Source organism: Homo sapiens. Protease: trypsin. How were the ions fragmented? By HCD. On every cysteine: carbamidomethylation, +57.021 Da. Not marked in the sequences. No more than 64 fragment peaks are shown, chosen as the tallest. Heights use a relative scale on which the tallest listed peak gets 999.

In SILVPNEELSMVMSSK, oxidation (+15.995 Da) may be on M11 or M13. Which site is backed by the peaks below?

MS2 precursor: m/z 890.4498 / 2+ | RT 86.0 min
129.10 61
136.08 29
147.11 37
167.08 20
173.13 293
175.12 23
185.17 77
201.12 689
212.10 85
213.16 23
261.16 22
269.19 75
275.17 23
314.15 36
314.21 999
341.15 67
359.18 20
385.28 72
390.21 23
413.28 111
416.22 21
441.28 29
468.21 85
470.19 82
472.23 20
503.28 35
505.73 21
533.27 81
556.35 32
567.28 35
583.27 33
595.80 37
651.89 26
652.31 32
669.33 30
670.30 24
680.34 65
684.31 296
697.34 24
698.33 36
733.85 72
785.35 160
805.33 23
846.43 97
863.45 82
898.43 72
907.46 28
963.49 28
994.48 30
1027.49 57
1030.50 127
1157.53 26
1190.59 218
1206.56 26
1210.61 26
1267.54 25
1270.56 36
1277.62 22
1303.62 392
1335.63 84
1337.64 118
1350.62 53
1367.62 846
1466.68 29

Evidence: y(4) at 468.21 and y(5) at 567.28. Fits M13. Does not fit M11. The modification is placed on M13, which gives SILVPNEELSMVM[+15.9949]SSK.

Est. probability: 0.99
Identified fragments:
ion	m/z
y(1)-18	129.10
y(1)	147.11
a(2)	173.13
int. LV-28	185.17
b(2)	201.12
int. PN	212.10
int. LV	213.16
b(3)	314.21
int. PNE	341.15
a(4)	385.28
b(4)	413.28
y(4)	468.21
int. PNEE	470.19
y(5)-64	503.28
y(9)-17^2	505.73
y(5)	567.28
int. PNEEL	583.27
int. PNEELS	670.30
y(12)^2	684.31
y(6)	698.33
y(13)^2	733.85
y(7)	785.35
y(8)	898.43
y(9)	1027.49
y(11)-64	1206.56
y(11)	1270.56
y(12)-64	1303.62
y(12)	1367.62
y(13)	1466.68